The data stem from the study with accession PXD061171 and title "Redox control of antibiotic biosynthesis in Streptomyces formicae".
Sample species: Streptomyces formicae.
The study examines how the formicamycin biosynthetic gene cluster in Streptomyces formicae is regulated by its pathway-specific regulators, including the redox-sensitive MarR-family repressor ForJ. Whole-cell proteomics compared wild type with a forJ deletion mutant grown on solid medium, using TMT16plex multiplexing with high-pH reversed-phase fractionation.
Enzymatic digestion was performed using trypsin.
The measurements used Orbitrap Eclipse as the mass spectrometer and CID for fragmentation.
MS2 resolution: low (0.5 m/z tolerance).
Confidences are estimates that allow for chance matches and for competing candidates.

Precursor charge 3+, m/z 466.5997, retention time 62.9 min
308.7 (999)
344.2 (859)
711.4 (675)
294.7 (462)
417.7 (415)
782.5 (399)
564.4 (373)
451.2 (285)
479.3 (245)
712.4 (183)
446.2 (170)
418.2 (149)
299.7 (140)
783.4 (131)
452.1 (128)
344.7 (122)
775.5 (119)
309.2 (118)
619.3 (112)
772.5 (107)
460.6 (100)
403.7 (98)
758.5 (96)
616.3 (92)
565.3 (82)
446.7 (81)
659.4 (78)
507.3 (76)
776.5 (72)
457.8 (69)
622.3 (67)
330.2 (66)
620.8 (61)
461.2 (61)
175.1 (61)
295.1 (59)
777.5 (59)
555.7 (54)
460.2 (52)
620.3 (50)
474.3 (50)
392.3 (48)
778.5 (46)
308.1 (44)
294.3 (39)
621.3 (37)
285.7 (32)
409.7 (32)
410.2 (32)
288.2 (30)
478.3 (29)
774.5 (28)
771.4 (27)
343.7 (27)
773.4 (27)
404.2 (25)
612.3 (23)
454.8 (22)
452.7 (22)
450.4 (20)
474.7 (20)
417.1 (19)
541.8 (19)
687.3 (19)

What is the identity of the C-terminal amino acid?
That is arginine (R).

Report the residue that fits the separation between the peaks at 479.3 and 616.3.
Gap: 137.0 | Match: histidine (H) | Residue mass: 137.1

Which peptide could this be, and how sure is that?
{"(tmtpro)-SSHAFIYLR": 0.99}

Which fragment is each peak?
y1 175.1
y2 288.2
b3++ 308.7
b4++ 344.2
b1 392.3
b5++ 417.7
y3 451.2
b6++ 474.3
b2 479.3
b7++ 555.7
y4 564.4
y4 isotope 565.3
b8++ 612.3
b3 616.3
b4 687.3
y5 711.4
y5 isotope 712.4
y6 782.5
y6 isotope 783.4

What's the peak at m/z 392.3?
m/z 392.3 is due to b1, that is, the first residue (S), charge 1+.